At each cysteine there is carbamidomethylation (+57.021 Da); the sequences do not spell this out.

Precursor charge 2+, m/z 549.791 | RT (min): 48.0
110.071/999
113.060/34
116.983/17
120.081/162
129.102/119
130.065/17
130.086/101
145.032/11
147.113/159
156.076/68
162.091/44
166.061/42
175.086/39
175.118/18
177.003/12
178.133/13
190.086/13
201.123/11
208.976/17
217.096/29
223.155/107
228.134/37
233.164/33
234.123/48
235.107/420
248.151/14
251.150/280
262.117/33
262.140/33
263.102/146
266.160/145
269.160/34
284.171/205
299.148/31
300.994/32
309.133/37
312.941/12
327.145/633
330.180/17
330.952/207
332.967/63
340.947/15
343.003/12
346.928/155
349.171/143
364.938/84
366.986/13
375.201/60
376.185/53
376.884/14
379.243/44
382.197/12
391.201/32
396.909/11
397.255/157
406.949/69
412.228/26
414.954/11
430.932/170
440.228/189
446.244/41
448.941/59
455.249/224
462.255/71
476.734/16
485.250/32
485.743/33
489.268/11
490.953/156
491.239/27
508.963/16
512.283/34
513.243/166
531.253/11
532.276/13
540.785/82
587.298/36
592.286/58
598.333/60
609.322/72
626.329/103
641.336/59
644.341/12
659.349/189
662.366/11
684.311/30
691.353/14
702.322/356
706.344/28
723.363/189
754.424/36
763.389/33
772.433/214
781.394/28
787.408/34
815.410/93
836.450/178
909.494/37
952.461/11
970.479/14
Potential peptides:
1. [+42.0106]-FHLFDIHK	99%
Formula: C54H75N13O12 | Monoisotopic mass: 1097.5658 Da | Intensity explained: 67% | Organism: Homo sapiens
What each peak is:
110.071,imm(H)
327.145,b2
235.107,FD-CO internal
702.322,b5
251.150,HL internal
455.249,y7++
772.433,y6
284.171,y2
440.228,b3
659.349,y5
513.243,HLFD internal
120.081,imm(F)
147.113,y1
397.255,y3
263.102,FD internal
266.160,y2-H2O
129.102,y1-H2O
223.155,HL-CO internal
130.086,y1-NH3
815.410,b6
540.785,p-H2O++
641.336,y5-H2O
376.185,LFD internal
162.091,a1
379.243,y3-H2O
446.244,y7-H2O++
909.494,y7
309.133,b2-H2O
754.424,y6-H2O
587.298,b4
512.283,y4
787.408,a6
299.148,a2
684.311,b5-H2O
412.228,a3
330.180,y5++
476.734,b7++
190.086,b1
952.461,b7
489.268,LFDI internal

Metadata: Sample: Homo sapiens. Digestion was done with trypsin. Fragmentation method: HCD.